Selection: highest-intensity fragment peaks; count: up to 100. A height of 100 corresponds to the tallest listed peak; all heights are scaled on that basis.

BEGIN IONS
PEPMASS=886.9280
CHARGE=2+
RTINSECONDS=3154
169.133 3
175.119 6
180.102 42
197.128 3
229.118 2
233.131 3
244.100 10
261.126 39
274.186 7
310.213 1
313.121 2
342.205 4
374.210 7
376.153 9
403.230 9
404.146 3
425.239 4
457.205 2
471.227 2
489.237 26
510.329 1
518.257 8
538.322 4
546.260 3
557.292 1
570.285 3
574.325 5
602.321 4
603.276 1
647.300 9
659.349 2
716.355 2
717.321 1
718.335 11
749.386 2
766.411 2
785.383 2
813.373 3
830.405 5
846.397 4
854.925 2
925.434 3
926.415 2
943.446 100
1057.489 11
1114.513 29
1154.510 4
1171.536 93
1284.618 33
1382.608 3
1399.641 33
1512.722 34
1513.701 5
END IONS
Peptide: LM(ox)IDLGGNPQAEDEVR
Chance of being right: 99%
Competing matches: none
Modified residues: oxidation on M2 | Elemental formula: C73H121N21O28S | Matched intensity: 86% | Bond coverage: 14 of 15 | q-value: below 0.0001 | Observed mass: 1771.841 Da
Peak annotations:
y1: 175.119
y2: 274.186
y3: 403.230
y4: 518.257
y5: 647.300
y6: 718.335
y7: 846.397
y8: 943.446
y9: 1057.489
y10: 1114.513
y11: 1171.536
y12: 1284.618
y13: 1399.641
y14: 1512.722
b2: 261.126
b3: 374.210
b4: 489.237
b5: 602.321
b6: 659.349
b8: 830.405
y8-H2O: 925.434
y8-NH3: 926.415
y11-NH3: 1154.510
y13-NH3: 1382.608
b2-CH4SO: 197.128
b3-CH4SO: 310.213
b4-CH4SO: 425.239
b4-H2O: 471.227
b5-CH4SO: 538.322
b8-CH4SO: 766.411
b8-NH3: 813.373
a2: 233.131
a5: 574.325
parent-CH4SO^2: 854.925
ID internal: 229.118
M(ox)ID internal: 376.153

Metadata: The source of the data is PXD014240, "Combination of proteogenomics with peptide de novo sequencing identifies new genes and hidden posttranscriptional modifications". Sampled organism(s): Sordaria macrospora. Sample conditions: strain: R19027 (wild type); genotype: wild type; genome: PRJNA391581; material: mycelium; time: 7 days; medium: BMM liquid medium; method: trypsin digestion, pH 8. The peptides result from digestion with trypsin.